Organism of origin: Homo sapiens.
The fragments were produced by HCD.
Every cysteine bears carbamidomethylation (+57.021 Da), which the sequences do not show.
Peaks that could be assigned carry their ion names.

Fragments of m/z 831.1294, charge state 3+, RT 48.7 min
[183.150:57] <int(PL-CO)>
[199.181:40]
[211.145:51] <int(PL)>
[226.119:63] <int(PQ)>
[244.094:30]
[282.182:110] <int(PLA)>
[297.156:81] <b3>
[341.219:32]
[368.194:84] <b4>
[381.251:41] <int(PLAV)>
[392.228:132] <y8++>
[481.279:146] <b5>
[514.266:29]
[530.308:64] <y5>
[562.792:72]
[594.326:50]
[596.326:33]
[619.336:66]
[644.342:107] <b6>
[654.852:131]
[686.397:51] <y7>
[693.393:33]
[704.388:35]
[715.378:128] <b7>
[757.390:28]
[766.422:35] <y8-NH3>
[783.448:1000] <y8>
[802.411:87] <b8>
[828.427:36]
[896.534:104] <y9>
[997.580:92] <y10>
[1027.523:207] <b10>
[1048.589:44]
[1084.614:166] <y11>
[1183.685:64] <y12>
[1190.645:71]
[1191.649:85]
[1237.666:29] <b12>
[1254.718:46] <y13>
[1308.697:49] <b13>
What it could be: {"PAQALYASPQPLAVSTLPGVGQVAR": "99%"}
Mods: none | Error: +2.8 ppm | Cleavages seen: 15 of 24 | Protein match: Kelch-like protein 29 (KLHL29, Q96CT2) | Protein positions: 222-246